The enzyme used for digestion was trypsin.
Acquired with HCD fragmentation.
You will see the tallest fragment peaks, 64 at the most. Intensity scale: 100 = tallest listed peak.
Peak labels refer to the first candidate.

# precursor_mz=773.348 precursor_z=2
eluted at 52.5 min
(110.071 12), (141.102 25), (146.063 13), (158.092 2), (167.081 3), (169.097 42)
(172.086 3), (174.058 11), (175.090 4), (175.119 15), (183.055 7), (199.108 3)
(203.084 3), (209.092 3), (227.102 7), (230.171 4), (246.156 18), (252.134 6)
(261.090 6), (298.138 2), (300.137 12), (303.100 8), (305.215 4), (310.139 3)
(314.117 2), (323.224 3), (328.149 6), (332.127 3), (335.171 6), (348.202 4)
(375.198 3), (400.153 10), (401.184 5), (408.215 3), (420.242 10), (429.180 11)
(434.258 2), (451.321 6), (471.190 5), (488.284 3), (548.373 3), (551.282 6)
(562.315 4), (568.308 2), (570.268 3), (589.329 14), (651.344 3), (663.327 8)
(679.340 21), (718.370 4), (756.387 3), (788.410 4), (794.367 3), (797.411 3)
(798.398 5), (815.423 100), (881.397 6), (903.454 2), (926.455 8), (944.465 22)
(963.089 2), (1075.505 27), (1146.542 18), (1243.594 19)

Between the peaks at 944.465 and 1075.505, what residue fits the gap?
Gap 131.040: methionine (M), residue mass 131.040.

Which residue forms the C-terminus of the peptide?
Arginine (R).

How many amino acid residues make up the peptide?
It has 13 residues.

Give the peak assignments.
- y1, 175.119
- y2, 246.156
- y3, 375.198
- y4, 488.284
- y5, 589.329
- y6, 718.370
- y7, 815.423
- y7^2, 408.215
- y8, 944.465
- y9, 1075.505
- y10, 1146.542
- y11, 1243.594
- b1, 174.058
- b2, 303.100
- b3, 400.153
- b4, 471.190
- y1-NH3, 158.092
- y7-H2O, 797.411
- y7-NH3, 798.398
- y8-H2O, 926.455
- a1, 146.063
- internal-PA-CO, 141.102
- internal-PA, 169.097
- internal-AM-CO, 175.090
- internal-EP-CO, 199.108
- internal-AM, 203.084
- internal-EP-H2O, 209.092
- internal-EP, 227.102
- internal-ME, 261.090
- internal-EPA, 298.138
- internal-PAM, 300.137
- internal-PET-H2O, 310.139
- internal-AME-H2O, 314.117
- internal-PET, 328.149
- internal-AME, 332.127
- internal-EPAM, 429.180

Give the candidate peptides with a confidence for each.
[+42.0106]-MEPAMEPETLEAR
Posterior probability: 99%
Not ruled out: n/a

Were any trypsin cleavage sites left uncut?
Missed cleavages: none.

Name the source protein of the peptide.
ADP-ribosylation factor-binding protein GGA1 (GGA1, Q9UJY5), residues 1 to 13.

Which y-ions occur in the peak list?
y1, y2, y3, y4, y5, y6, y7, y8, y9, y10 and y11.

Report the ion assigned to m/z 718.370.
That's y6 at m/z 718.370, in other words the last 6 residues (ETLEAR), charge 1+.